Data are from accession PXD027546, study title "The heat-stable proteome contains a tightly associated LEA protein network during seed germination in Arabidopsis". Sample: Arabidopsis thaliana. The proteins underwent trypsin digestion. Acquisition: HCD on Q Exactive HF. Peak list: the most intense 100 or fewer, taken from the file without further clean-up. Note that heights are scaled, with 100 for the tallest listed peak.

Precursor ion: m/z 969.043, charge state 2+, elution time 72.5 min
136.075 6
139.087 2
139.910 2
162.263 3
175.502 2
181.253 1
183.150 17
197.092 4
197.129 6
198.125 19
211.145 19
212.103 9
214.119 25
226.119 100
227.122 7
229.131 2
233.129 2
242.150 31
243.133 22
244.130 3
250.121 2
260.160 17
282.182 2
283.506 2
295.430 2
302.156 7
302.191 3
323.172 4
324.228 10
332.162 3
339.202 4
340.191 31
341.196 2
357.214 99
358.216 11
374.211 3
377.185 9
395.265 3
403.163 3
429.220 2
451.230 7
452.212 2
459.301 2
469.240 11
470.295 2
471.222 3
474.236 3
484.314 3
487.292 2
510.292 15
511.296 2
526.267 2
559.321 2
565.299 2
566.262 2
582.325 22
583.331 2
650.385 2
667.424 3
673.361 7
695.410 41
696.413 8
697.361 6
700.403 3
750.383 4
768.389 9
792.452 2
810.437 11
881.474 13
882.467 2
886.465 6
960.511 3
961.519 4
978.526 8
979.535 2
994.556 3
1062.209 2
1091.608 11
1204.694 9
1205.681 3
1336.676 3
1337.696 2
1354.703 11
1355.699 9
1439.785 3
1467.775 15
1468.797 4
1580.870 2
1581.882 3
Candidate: VNYPIIADPNKEIIPQL
Estimated confidence: near certain, 99%
Other candidates: n/a
PTMs: none | Calculated mass: 1936.0670 Da | Explained intensity: 77% | Cleavages seen: 9 of 16 | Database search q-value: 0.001 | Measured neutral mass: 1936.071 Da | Peptide ends: one end was not made by the enzyme
Explained peaks: 136.075 [imm(Y)], 183.150 [internal PI-CO], 197.092 [b2-NH3], 198.125 [internal PQ-CO], 211.145 [internal PI], 212.103 [internal PN], 214.119 [b2], 226.119 [internal PQ], 227.122 [internal PQ isotope], 242.150 [y2-H2O], 243.133 [y2-NH3], 260.160 [y2], 324.228 [internal PII], 339.202 [y3-H2O], 340.191 [y3-NH3], 341.196 [y3-NH3 isotope], 357.214 [y3], 358.216 [y3 isotope], 374.211 [internal YPI], 377.185 [b3], 395.265 [internal PIIA], 469.240 [internal PNKE], 470.295 [y4], 474.236 [b4], 484.314 [internal KEII], 487.292 [internal YPII], 510.292 [internal PIIAD], 511.296 [internal PIIAD isotope], 582.325 [internal PNKEI], 583.331 [internal PNKEI isotope], 695.410 [internal PNKEII], 696.413 [internal PNKEII isotope], 700.403 [b6], 886.465 [b8], 1336.676 [b12-H2O], 1354.703 [b12], 1355.699 [b12 isotope], 1439.785 [a13], 1467.775 [b13], 1580.870 [b14], 1581.882 [b14 isotope]